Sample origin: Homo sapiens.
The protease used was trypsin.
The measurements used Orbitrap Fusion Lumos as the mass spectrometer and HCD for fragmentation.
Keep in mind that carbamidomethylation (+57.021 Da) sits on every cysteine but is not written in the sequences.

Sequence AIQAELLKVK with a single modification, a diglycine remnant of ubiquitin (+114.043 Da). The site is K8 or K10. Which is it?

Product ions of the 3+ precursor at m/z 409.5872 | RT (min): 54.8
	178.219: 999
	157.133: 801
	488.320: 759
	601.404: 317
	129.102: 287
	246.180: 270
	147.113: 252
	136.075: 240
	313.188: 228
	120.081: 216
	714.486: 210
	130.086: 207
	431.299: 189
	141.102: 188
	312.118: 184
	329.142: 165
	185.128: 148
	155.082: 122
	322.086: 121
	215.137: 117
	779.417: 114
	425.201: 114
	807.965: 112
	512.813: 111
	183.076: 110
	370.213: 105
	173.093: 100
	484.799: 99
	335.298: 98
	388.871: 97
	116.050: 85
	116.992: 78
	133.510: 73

site: K8 | peptide: AIQAELLK[GG]VK. There is a fit between y1 at 147.113 and y2 at 246.180 and K8, and none between y1 at 147.113 and y2 at 246.180 and K10.

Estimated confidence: secure, 99%
Peak assignments: {"a2": 157.133, "y3": 488.320, "y4": 601.404, "y1-H2O": 129.102, "y2": 246.180, "y1": 147.113, "b3": 313.188, "y5": 714.486, "y1-NH3": 130.086, "internal QAE": 329.142, "b2": 185.128, "y8-H2O^2": 512.813}